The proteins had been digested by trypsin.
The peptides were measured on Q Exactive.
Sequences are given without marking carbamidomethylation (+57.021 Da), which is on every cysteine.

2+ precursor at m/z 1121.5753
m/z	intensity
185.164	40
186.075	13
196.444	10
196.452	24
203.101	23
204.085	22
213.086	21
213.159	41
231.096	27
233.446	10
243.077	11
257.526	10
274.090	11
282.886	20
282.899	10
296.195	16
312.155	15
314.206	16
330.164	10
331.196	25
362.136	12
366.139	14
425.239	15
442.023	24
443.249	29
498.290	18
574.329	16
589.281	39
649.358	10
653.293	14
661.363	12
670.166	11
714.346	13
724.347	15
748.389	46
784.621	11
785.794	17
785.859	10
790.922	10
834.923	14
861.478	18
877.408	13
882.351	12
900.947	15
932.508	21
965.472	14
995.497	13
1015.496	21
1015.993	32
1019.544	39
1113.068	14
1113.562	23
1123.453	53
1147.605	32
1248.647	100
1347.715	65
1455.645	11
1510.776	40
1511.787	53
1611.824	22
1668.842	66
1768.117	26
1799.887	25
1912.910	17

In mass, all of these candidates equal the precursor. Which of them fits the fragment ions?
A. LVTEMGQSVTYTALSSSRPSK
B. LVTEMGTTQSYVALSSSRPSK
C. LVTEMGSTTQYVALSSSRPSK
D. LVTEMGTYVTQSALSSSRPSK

D, peptide LVTEMGTYVTQSALSSSRPSK.

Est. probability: 99%
Ion assignments: 185.164 a2+, 203.101 int(TE-CO), 213.086 int(TE-H2O), 213.159 b2+, 231.096 int(TE), 296.195 b3-H2O+, 312.155 int(VTE-H2O), 314.206 b3+, 330.164 int(VTE), 331.196 y3+, 362.136 int(TEM), 425.239 b4-H2O+, 443.249 b4+, 574.329 y5+, 661.363 y6+, 714.346 b7-H2O+, 748.389 y7+, 834.923 y16++, 861.478 y8+, 877.408 b8-H2O+, 932.508 y9+, 1015.496 y19++, 1015.993 y19++ isotope, 1019.544 y10+, 1113.068 precursor-NH3++, 1113.562 precursor-NH3++ isotope, 1147.605 y11+, 1248.647 y12+, 1347.715 y13+, 1510.776 y14+, 1511.787 y14+ isotope, 1611.824 y15+, 1668.842 y16+, 1799.887 y17+